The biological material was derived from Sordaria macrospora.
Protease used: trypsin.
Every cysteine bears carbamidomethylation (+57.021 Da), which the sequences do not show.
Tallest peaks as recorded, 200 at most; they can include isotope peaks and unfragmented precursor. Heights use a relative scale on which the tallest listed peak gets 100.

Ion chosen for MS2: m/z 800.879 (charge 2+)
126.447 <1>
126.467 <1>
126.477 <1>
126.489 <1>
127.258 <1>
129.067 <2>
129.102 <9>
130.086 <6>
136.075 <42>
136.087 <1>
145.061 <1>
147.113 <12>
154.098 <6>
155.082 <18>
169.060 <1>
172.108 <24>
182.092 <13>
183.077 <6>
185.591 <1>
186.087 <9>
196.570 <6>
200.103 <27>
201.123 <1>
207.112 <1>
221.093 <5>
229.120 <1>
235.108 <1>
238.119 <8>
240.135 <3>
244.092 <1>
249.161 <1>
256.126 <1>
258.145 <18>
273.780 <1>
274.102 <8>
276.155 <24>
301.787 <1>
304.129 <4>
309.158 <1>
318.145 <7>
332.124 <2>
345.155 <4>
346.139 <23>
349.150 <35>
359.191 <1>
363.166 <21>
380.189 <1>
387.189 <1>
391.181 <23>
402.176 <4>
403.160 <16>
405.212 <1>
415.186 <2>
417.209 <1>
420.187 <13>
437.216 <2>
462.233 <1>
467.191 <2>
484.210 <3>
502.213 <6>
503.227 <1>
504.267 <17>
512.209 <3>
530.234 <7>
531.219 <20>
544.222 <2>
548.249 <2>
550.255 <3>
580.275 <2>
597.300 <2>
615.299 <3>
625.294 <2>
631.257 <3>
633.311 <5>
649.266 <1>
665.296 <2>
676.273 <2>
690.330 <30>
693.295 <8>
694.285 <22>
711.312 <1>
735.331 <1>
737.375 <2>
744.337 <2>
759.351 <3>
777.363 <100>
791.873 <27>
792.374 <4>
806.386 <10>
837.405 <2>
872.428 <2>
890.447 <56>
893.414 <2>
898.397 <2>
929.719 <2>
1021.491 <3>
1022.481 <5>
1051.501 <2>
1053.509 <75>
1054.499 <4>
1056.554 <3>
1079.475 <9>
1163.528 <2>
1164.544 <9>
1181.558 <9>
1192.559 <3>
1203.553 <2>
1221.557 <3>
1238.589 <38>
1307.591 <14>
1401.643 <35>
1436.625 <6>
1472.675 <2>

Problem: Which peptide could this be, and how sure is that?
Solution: QAYGQYISGEIDEK
Confidence: 0.99

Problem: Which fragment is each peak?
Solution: 147.113 y1 | 276.155 y2 | 391.181 y3 | 504.267 y4 | 633.311 y5 | 690.330 y6 | 777.363 y7 | 890.447 y8 | 1053.509 y9 | 1181.558 y10 | 1238.589 y11 | 1401.643 y12 | 200.103 b2 | 363.166 b3 | 420.187 b4 | 548.249 b5 | 711.312 b6 | 129.102 y1-H2O | 130.086 y1-NH3 | 258.145 y2-H2O | 615.299 y5-H2O | 759.351 y7-H2O | 872.428 y8-H2O | 437.216 y8-NH3²⁺ | 1164.544 y10-NH3 | 1221.557 y11-NH3 | 182.092 b2-H2O | 183.077 b2-NH3 | 345.155 b3-H2O | 346.139 b3-NH3 | 402.176 b4-H2O | 403.160 b4-NH3 | 530.234 b5-H2O | 531.219 b5-NH3 | 693.295 b6-H2O | 694.285 b6-NH3 | 806.386 b7-H2O | 893.414 b8-H2O | 1079.475 b10-H2O | 1192.559 b11-H2O | 1307.591 b12-H2O | 1436.625 b13-H2O | 172.108 a2 | 791.873 precursor-H2O²⁺ | 145.061 SG internal | 186.087 GQ internal | 201.123 IS internal | 207.112 AY-CO internal | 221.093 YG internal | 229.120 ID internal | 235.108 AY internal | 274.102 SGE internal | 349.150 YGQ internal | 387.189 ISGE internal | 405.212 QYI internal | 462.233 GQYI internal | 136.075 immonium Y | 792.374 precursor-H2O²⁺ M+1

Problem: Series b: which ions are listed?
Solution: b2, b3, b4, b5 and b6.